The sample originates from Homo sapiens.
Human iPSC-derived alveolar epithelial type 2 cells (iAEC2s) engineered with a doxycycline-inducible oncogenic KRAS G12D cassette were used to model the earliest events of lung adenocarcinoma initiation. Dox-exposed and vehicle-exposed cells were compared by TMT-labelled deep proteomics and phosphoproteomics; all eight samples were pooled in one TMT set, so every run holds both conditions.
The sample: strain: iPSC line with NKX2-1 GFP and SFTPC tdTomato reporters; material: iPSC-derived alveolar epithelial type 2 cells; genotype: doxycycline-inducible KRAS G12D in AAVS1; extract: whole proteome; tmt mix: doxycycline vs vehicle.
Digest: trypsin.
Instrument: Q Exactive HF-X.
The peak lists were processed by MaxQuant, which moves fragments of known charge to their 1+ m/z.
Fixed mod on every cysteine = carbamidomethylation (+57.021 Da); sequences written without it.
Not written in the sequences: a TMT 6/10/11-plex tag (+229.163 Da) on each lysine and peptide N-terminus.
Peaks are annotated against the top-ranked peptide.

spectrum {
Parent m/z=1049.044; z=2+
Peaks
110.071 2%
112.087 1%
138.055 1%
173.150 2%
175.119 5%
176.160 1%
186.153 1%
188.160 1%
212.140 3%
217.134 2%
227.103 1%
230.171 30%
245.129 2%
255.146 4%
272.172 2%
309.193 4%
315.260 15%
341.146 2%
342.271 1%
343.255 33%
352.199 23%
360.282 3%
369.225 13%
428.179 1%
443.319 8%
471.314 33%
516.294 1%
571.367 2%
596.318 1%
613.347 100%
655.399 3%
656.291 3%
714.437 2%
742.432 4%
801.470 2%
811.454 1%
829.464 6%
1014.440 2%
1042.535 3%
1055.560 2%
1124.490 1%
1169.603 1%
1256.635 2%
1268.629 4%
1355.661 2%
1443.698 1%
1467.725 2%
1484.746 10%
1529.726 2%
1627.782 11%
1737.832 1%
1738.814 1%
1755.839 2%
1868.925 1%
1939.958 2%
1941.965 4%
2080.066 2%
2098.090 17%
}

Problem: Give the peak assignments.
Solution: 175.119 y1 +R | 272.172 y2 +P | 369.225 y3 +P | 516.294 y4 +F | 613.347 y5 +P | 1042.535 y9 | 1268.629 y11 +PE | 1355.661 y12 +S | 1529.726 y14 +SS | 343.255 b1 +L | 471.314 b2 +Q | 655.399 b4 +PS | 742.432 b5 +S | 829.464 b6 +S | 1055.560 b8 +PE | 1169.603 b9 +N | 1256.635 b10 +S | 1484.746 b12 +LD | 255.146 y2-NH3 | 352.199 y3-NH3 | 596.318 y5-NH3 | 811.454 b6-H2O | 1467.725 b12-NH3 | 315.260 a1 | 443.319 a2 | 714.437 a5 | 801.470 a6 | 217.134 int. PF-CO | 227.103 int. PE | 245.129 int. PF | 341.146 int. PEN | 428.179 int. SPEN | 656.291 int. PENSLD | 112.087 imm R-NH3 | 230.171 whole tag

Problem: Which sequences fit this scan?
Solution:
  LQPSSSPENSLDPFPPR - near certain, 99%

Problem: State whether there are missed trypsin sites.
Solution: No, none.

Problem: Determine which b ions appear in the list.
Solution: b1, b2, b4, b5, b6, b8, b9, b10 and b12.